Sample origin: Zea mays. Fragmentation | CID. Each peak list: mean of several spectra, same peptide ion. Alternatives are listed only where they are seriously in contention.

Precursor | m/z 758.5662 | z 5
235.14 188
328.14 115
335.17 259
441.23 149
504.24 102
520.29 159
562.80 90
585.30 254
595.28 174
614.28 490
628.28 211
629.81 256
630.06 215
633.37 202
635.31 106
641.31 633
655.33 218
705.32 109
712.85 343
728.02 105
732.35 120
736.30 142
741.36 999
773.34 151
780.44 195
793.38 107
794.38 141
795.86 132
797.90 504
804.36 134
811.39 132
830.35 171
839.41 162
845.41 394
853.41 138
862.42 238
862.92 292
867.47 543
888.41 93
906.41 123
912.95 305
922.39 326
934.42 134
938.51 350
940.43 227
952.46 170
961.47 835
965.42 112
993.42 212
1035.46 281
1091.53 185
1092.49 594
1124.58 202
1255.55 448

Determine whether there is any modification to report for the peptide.
Yes. On the peptide: deamidation on N22.

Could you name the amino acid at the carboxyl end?
Residue: lysine (K).

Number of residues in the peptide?
The peptide is 33 residues long.

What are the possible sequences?
YVDDKDWLGYPGPTPYPTEIGN[+0.9840]GQWASFLHVHK (good)

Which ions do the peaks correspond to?
235.14 = a2, 328.14 = internal-PTE, 441.23 = internal-PTEI, 520.29 = y4, 562.80 = y9(2+), 628.28 = b10(2+), 633.37 = y5, 641.31 = y17(3+), 655.33 = y11(2+), 705.32 = b12(2+), 712.85 = y12(2+), 728.02 = y19(3+), 732.35 = y13-H2O(2+), 736.30 = b6, 741.36 = y13(2+), 780.44 = y6, 797.90 = y14(2+), 804.36 = b14(2+), 845.41 = y23(3+), 853.41 = y15-H2O(2+), 862.42 = y15(2+), 862.92 = y15(2+) 13C, 867.47 = y7, 912.95 = y16(2+), 922.39 = b7, 934.42 = b16(2+), 938.51 = y8, 952.46 = y17-H2O(2+), 961.47 = y17(2+), 1035.46 = b8, 1091.53 = y19(2+), 1092.49 = b9, 1124.58 = y9, 1255.55 = b10

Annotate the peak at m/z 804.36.
mz=804.36; ion=b14(2+); description=the first 14 residues (YVDDKDWLGYPGPT), charge 2+

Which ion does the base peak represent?
The annotation at m/z 741.36 is y13(2+), which stands for the last 13 residues (GNGQWASFLHVHK), charge 2+.